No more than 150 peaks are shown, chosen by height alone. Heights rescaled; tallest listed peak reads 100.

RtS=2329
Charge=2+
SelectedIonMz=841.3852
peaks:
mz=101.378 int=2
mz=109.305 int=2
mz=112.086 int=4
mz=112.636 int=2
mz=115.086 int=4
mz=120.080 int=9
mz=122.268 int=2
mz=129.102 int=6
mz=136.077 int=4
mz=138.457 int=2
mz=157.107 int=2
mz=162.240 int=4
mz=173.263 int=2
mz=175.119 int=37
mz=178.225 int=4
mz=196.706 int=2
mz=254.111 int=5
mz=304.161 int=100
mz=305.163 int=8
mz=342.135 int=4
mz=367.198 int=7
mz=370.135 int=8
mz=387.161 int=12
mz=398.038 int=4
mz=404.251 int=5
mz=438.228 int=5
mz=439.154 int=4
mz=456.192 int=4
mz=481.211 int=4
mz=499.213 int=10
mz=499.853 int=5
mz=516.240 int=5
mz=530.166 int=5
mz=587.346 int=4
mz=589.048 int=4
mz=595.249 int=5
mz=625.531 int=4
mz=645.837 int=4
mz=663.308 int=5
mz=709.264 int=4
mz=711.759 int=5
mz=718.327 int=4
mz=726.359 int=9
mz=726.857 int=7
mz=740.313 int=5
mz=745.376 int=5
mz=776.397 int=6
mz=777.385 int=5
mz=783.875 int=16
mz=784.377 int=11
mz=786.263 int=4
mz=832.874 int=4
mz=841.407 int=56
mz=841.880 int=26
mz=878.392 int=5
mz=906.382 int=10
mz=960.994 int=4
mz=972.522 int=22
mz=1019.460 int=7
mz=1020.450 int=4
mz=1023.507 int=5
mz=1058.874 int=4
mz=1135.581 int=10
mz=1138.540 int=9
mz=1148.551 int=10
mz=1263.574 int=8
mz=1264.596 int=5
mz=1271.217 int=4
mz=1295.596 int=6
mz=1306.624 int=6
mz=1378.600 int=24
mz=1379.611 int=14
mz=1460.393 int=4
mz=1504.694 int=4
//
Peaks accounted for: 175.119: y1 +R, 304.161: y2 +E, 516.240: y4 +PD, 663.308: y5 +F, 776.397: y6 +I, 438.228: y7^2 +V, 972.522: y8 +P, 1135.581: y9 +Y, 1295.596: y10 +C(cam), 726.359: y11^2 +R, 783.875: y12^2 +D, 387.161: b3 +DDR, 906.382: b7, 1019.460: b8 +I, 1263.574: b10 +FP, 1378.600: b11 +D, 157.107: y1-H2O, 499.213: y4-NH3, 370.135: b3-NH3, 530.166: b4-NH3, 832.874: prec-NH3^2, 112.086: imm R-NH3, 120.080: imm F, 136.077: imm Y, 305.163: y2 13C, 726.857: y11^2 13C, 784.377: y12^2 13C, 1379.611: b11 13C
Sequence: DDRC(cam)YPVIFPDER
How sure: 99%
Competing matches: none found
Mods: carbamidomethylation on C4 | Elemental formula: C73H108N20O24S | Theoretical neutral mass: 1680.7566 Da | Precursor error: -0.5 ppm | Intensity explained: 58% | Backbone bonds with an ion: 12 of 12 | Observed mass: 1680.756 Da | Order not shown by the fragments: none

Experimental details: Experimental condition: run type: standard. Precursors were fragmented using HCD. No biological sample was used; the peptides were synthesised.